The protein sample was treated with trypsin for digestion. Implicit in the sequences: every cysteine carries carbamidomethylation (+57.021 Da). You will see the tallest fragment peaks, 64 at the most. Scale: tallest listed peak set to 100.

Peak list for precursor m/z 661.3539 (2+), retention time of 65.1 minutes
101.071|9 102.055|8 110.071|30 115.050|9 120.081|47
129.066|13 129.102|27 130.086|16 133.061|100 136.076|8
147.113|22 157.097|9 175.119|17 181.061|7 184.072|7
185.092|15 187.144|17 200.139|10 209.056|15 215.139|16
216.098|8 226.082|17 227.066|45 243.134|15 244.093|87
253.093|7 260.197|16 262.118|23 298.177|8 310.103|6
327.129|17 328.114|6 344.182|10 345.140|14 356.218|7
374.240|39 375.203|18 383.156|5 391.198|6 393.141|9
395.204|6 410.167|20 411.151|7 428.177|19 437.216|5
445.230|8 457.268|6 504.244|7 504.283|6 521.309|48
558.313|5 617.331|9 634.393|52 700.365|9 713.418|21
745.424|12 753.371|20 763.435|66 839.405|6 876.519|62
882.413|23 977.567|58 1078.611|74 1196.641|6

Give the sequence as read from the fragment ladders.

With a charge of 2+, the precursor at m/z 661.3539 amounts to 1320.693 Da as a neutral molecule.

y-ion ladder, read starting at the C-terminus, from H2O plus a proton (19.018):
y1 147.113: +128.095 = K
y2 260.197: +113.084 = L/I
y3 374.240: +114.043 = N
y4 521.309: +147.069 = F
y5 634.393: +113.084 = L/I
y6 763.435: +129.042 = E
y7 876.519: +113.084 = L/I
y8 977.567: +101.048 = T
y9 1078.611: +101.044 = T
Remainder from the last y ion to MH+: 243.09 = possibly D + Q, or E + N, or G + W (order not shown)

b ladder as read from the N-terminus, with a proton (1.007) as the base:
b2 244.093: +243.086 = possibly D + Q, or E + N, or G + W (order not shown)
b3 345.140: +101.047 = T

These steps get as far as <gap 243.086>TTLELFNLK, leaving the gaps open. L stands for leucine or isoleucine, which have the same mass.

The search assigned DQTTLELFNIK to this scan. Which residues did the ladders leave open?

The gap of 243.086 is DQ, calculated 243.086.
Whole peptide: calculated 1320.693 Da, measured 1320.693.

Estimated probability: 99%
Peak annotations: b2 at 244.093; y9 at 1078.611; y6 at 763.435; y7 at 876.519; y8 at 977.567; y5 at 634.393; y4 at 521.309; imm. F at 120.081; b2-NH3 at 227.066; y3 at 374.240; y1-H2O at 129.102; internal FN at 262.118; y1 at 147.113; b4-H2O at 428.177; internal LFN at 375.203; b3-H2O at 327.129; internal TL-CO at 187.144; b2-H2O at 226.082; y1-NH3 at 130.086; y2 at 260.197; internal TL at 215.139; internal LE at 243.134; b3 at 345.140; y6-H2O at 745.424; internal TLE at 344.182; imm. Q at 101.071; imm. E at 102.055; a2 at 216.098; internal TTLE at 445.230; internal ELFN at 504.244; internal LEL at 356.218; y4-NH3 at 504.283; b3-NH3 at 328.114; internal TLEL at 457.268